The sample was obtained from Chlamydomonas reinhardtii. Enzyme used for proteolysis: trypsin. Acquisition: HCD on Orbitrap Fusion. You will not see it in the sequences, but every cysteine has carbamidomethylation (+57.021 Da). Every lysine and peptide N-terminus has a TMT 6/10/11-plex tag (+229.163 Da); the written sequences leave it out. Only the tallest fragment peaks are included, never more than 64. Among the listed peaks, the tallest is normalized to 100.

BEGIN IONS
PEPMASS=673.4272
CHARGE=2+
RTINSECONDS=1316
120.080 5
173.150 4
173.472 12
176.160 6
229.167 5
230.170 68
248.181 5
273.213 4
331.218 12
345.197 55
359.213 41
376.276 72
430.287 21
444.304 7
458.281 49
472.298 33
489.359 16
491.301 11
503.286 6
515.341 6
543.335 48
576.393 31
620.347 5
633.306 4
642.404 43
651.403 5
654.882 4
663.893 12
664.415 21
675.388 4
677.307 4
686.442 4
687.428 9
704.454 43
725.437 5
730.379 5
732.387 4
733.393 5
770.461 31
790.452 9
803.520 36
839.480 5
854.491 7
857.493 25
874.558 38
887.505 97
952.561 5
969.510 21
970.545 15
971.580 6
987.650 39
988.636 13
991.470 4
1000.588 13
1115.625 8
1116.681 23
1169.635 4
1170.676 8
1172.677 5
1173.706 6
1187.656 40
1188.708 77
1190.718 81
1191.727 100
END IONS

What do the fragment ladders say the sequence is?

Precursor neutral mass is 1344.840 Da (m/z 673.4272, charge state 2+).

From a start of water plus a proton (19.018), the y ions read from the C-terminal end:
y1 376.276: +357.258 = K(+229.16)
y2 489.359: +113.083 = L/I
y3 576.393: +87.034 = S
y4 704.454: +128.061 = Q
y5 803.520: +99.066 = V
y6 874.558: +71.038 = A
y7 987.650: +113.092 = L/I
Subtract the last y ion from the whole peptide (MH+): 358.20 = E with the terminal +229.16

b series, read from the N-terminus, starting from a proton (1.007):
b1 359.213: +358.206 = E with the terminal +229.16
b2 472.298: +113.085 = L/I
b3 543.335: +71.037 = A
b4 642.404: +99.069 = V
b5 770.461: +128.057 = Q
b6 857.493: +87.032 = S
Last b ion to whole peptide (MH+, less water): 470.34 = a gap (could be K(+229.16) + L/I, in either order)

Peptide match ELAVQSLK; calc. mass 1344.838 Da. The steps do not tell L from I, so the letters chosen there are not shown by the ladders.

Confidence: very strong, 99%
Assignments: 376.276 -> y1, 489.359 -> y2, 576.393 -> y3, 704.454 -> y4, 803.520 -> y5, 874.558 -> y6, 987.650 -> y7, 359.213 -> b1, 472.298 -> b2, 543.335 -> b3, 642.404 -> b4, 770.461 -> b5, 857.493 -> b6, 686.442 -> y4-H2O, 687.428 -> y4-NH3, 839.480 -> b6-H2O, 952.561 -> b7-H2O, 331.218 -> a1, 444.304 -> a2, 515.341 -> a3, 230.170 -> whole tag
Probably mixed in: DIPGLEDK (2+, m/z 672.89): 458.281 -> b2, 491.301 -> y2, 620.347 -> y3, 725.437 -> b5, 790.452 -> y5, 887.505 -> y6, 969.510 -> b7, 1000.588 -> y7